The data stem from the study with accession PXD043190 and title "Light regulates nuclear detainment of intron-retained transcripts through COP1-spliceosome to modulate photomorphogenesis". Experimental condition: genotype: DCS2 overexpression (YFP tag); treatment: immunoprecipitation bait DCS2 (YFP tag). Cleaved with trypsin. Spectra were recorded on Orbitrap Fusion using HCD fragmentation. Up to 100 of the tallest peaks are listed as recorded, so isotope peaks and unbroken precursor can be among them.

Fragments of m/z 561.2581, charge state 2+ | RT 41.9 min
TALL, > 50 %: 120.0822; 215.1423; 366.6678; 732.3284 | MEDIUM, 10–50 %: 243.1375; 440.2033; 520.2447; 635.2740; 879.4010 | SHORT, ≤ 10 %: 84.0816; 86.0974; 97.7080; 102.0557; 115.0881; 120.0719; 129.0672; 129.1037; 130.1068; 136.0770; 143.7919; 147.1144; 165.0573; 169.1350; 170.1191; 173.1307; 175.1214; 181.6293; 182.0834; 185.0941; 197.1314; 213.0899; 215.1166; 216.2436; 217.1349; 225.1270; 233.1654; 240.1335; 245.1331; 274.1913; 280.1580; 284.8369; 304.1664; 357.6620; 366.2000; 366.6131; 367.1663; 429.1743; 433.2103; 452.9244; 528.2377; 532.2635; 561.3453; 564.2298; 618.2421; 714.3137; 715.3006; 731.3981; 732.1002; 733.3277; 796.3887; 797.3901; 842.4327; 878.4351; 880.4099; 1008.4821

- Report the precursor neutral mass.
  That works out to 1120.502 Da: (m/z − 1.00728) × 2.

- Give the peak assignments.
    175.1214 y1 +R
  304.1664 y2 +E
  433.2103 y3 +E
  520.2447 y4 +S
  635.2740 y5 +D
  732.3284 y6 +P
  366.6678 y6^2
  879.4010 y7 +F
  440.2033 y7^2
  243.1375 b2 +EI
  618.2421 y5-NH3
  714.3137 y6-H2O
  715.3006 y6-NH3
  357.6620 y6-H2O^2
  225.1270 b2-H2O
  102.0557 a1
  215.1423 a2
  185.0941 internal PD-CO
  213.0899 internal PD
  245.1331 internal FP
  86.0974 imm. L/I
  120.0822 imm. F
  367.1663 y6^2+i
  733.3277 y6+i
  880.4099 y7+i

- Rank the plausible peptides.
  EIFPDSEER
P(correct): 99%
Alternative assignments: -

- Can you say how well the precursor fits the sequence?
  The calculated m/z equals 561.2591; accordingly, the error equals -1.8 ppm.